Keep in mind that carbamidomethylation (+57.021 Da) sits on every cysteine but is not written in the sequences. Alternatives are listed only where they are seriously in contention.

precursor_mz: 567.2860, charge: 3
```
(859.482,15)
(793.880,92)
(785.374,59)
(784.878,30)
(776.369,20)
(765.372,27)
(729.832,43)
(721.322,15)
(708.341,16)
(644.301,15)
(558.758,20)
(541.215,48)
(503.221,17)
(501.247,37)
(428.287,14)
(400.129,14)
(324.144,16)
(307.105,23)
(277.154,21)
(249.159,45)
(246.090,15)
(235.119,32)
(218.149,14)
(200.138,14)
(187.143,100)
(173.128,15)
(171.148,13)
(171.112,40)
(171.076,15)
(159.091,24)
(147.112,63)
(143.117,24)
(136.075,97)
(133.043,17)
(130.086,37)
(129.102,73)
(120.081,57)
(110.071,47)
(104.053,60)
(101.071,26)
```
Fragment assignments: 147.112 = y1, 218.149 = y2, 428.287 = y4, 558.758 = y10(2+), 708.341 = y13(2+), 765.372 = y14(2+), 793.880 = y15(2+), 171.112 = b2, 129.102 = y1-H2O, 130.086 = y1-NH3, 200.138 = y2-H2O, 784.878 = y15-H2O(2+), 785.374 = y15-NH3(2+), 143.117 = a2, 110.071 = imm H
Peptide matches:
  IGNSLVDNGIHNPLAK and a calcium ion in place of two protons (+37.947 Da), position not fixed by the fragments (prob. 0.40)
Measured neutral mass: 1698.836 Da

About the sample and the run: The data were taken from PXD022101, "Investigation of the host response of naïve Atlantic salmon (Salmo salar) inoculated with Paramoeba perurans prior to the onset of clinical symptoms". The specimen is from Salmo salar. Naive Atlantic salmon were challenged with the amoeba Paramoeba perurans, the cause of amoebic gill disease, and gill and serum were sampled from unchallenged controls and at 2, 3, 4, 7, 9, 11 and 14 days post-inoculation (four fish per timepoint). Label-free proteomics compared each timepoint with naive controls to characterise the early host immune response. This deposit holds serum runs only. Sample details: material: blood serum. Enzyme used for proteolysis: trypsin. The instrument was Q Exactive, and the fragmentation method was HCD.